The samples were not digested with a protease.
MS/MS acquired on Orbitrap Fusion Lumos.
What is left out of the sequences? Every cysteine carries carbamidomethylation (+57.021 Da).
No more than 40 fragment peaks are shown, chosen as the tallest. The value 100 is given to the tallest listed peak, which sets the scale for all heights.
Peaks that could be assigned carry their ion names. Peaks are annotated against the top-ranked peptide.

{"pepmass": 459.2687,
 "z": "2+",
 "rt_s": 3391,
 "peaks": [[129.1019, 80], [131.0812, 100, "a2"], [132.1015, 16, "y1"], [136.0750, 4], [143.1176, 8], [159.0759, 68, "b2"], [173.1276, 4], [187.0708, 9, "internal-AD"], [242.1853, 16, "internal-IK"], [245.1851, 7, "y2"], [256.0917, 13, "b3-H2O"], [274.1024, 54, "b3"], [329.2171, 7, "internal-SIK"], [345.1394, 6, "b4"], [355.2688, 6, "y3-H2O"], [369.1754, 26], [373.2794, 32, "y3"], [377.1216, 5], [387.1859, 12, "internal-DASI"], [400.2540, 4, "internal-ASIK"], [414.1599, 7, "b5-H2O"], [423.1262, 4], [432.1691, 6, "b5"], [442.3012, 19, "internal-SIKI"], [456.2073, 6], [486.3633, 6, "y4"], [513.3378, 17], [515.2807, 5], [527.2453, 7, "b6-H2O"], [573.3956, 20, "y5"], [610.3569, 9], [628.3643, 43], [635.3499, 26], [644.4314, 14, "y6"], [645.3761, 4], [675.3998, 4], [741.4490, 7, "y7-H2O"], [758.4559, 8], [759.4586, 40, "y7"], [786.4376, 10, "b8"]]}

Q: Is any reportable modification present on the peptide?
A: Modifications to report: none.

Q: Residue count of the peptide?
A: The peptide has 9 residues.

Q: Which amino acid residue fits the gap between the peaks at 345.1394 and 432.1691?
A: Gap 87.0297: serine (S), residue mass 87.0320.

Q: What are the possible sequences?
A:
- SADASIKIL (confidence 0.99)

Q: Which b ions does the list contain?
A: b2, b3, b4, b5 and b8.